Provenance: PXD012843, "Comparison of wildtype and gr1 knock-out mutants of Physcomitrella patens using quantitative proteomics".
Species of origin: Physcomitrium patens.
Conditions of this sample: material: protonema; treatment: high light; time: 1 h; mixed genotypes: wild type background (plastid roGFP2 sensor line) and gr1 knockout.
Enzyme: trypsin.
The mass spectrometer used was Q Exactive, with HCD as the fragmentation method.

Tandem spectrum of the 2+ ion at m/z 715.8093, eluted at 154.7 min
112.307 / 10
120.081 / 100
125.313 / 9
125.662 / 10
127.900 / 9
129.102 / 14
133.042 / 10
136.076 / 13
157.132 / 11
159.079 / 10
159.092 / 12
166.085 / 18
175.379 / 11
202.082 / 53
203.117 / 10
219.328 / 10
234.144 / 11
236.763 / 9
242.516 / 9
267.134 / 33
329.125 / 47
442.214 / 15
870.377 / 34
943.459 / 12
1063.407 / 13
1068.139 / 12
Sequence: C(cam)PAINAGADFM(ox)TF
Est. probability: 85%
PTMs: carbamidomethylation on C1 and oxidation on M11 | Molecular formula: C62H91N15O20S2 | Bond coverage: 5 of 12 | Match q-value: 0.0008 | Measured neutral mass: 1429.604 Da
Matched peaks:
112.307 / 10 ?
120.081 / 100 imm. F
125.313 / 9 ?
125.662 / 10 ?
127.900 / 9 ?
129.102 / 14 ?
133.042 / 10 a1
136.076 / 13 ?
157.132 / 11 ?
159.079 / 10 ?
159.092 / 12 ?
166.085 / 18 y1
175.379 / 11 ?
202.082 / 53 ?
203.117 / 10 ?
219.328 / 10 ?
234.144 / 11 ?
236.763 / 9 ?
242.516 / 9 ?
267.134 / 33 y2
329.125 / 47 b3
442.214 / 15 b4
870.377 / 34 b9
943.459 / 12 ?
1063.407 / 13 ?
1068.139 / 12 ?